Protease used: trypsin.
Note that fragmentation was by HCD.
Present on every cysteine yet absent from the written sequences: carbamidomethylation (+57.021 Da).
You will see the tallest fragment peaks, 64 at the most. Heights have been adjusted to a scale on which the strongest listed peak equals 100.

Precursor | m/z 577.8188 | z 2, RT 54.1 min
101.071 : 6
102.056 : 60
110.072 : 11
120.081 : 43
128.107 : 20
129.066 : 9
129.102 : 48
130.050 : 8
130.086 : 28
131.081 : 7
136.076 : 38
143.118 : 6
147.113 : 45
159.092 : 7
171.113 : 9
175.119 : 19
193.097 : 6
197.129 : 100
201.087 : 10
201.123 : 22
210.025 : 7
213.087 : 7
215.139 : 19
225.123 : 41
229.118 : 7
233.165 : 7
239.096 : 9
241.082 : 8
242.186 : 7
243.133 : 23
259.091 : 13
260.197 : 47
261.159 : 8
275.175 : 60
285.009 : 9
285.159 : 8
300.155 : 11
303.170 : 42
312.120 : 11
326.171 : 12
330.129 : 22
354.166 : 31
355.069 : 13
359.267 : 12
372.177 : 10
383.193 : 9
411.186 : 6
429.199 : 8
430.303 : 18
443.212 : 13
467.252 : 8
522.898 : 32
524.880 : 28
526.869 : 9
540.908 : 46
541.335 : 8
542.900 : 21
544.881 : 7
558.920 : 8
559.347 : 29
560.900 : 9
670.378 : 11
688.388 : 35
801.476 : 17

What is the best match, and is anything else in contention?
1. (pyro)-QLELEEAVLK - 99%

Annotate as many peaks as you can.
101.071 Q immonium, 102.056 E immonium, 129.102 y1-18, 130.086 y1-17, 147.113 y1, 197.129 a2, 225.123 b2, 242.186 y2-18, 260.197 y2, 300.155 int. EAV, 312.120 int. EEA-18, 326.171 a3, 330.129 int. EEA, 354.166 b3, 359.267 y3, 372.177 int. ELE, 429.199 int. EEAV, 430.303 y4, 443.212 int. LEEA, 467.252 b4, 541.335 y5-18, 559.347 y5, 670.378 y6-18, 688.388 y6, 801.476 y7